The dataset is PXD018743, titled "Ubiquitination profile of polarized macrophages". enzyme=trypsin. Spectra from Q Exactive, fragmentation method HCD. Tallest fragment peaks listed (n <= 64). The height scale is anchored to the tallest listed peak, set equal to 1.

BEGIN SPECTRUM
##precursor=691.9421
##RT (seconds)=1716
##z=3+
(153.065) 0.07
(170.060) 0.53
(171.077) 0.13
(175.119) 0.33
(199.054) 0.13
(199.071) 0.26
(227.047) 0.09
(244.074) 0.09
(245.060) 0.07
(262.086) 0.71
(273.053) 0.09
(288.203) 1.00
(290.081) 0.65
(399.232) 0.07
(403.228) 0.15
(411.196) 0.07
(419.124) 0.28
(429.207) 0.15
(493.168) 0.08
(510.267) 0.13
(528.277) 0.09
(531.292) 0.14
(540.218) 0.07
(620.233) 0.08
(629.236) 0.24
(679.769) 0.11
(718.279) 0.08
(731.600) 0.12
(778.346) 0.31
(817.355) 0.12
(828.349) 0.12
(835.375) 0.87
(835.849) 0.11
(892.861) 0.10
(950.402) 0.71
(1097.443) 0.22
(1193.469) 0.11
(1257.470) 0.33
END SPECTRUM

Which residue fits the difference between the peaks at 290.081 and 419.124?
Observed 129.043, residue mass 129.043, matched to glutamate (E).

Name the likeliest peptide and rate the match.
C(+57.02)EEGK(+114.04)VC(+57.02)M(+15.99)DGSC(+57.02)QDLR
Est. probability: 0.99

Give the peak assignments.
175.119 (y1), 262.086 (a2), 288.203 (y2), 290.081 (b2), 403.228 (y3), 411.196 (int EGK(+114.04)-H2O), 419.124 (b3), 429.207 (int EGK(+114.04)), 528.277 (int EGK(+114.04)V), 531.292 (y4), 540.218 (y9-H2O++), 620.233 (b9++), 629.236 (y10++), 718.279 (b5), 778.346 (y6), 817.355 (b6), 828.349 (y13++), 835.375 (y7), 892.861 (y14++), 950.402 (y8), 1097.443 (y9), 1193.469 (y10-CH4SO), 1257.470 (y10)

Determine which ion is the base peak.
m/z 288.203 represents y2, namely the last 2 residues (LR), charge 1+.

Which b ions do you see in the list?
b2, b3, b5, b6 and b9.